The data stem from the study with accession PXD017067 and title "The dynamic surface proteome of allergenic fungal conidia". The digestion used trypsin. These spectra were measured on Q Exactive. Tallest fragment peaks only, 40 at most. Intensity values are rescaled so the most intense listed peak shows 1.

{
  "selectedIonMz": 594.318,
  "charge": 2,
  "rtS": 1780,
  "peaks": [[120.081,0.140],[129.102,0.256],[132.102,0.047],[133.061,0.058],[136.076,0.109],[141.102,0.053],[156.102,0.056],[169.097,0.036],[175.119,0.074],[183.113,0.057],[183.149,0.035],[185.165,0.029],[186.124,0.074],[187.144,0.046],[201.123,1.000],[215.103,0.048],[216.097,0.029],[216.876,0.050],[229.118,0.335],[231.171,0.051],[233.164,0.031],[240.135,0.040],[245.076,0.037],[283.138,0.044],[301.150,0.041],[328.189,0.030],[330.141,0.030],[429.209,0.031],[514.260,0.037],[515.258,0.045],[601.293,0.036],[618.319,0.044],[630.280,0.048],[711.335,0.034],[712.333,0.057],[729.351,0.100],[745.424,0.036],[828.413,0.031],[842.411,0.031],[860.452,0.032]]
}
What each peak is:
| m/z | ion |
|---|---|
| 132.102 | y1 |
| 231.171 | y2 |
| 745.424 | y7 |
| 860.452 | y8 |
| 229.118 | b2 |
| 328.189 | b3 |
| 201.123 | a2 |
| 186.124 | internal GK |
| 215.103 | internal VD |
| 216.097 | internal SQ |
| 301.150 | internal DGK |
| 330.141 | internal NSQ |
| 429.209 | internal NSQV |
Shortlist:
- DIVDGKNSQVL (confidence 98%)
Monoisotopic mass: 1186.6194 Da
Bonds covered: 5 of 10
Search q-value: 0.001
Cleavage: one end was not made by the enzyme